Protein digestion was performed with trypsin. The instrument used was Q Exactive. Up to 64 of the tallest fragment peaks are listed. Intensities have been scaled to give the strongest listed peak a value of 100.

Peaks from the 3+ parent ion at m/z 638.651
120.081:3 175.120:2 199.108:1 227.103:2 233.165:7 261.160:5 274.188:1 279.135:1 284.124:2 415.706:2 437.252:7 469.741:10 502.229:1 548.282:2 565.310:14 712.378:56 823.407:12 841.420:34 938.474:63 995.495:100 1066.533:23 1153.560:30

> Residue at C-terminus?
Arginine, symbol R.

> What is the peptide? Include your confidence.
FLIDGSQSAGPEFQYVR, confident

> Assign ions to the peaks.
120.081 (immonium F), 175.120 (y1), 199.108 (internal PE-CO), 227.103 (internal PE), 233.165 (a2), 261.160 (b2), 274.188 (y2), 284.124 (internal GPE), 437.252 (y3), 469.741 (y7^2), 502.229 (internal PEFQ), 548.282 (y4-NH3), 565.310 (y4), 712.378 (y5), 823.407 (y6-H2O), 841.420 (y6), 938.474 (y7), 995.495 (y8), 1066.533 (y9), 1153.560 (y10)

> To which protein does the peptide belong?
Collagen alpha-3(VI) chain (COL6A3, P12111), residues 1236 to 1252.

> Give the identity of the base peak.
Assignment for m/z 995.495: y8, i.e. the last 8 residues (GPEFQYVR), charge 1+.

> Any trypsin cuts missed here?
No, none.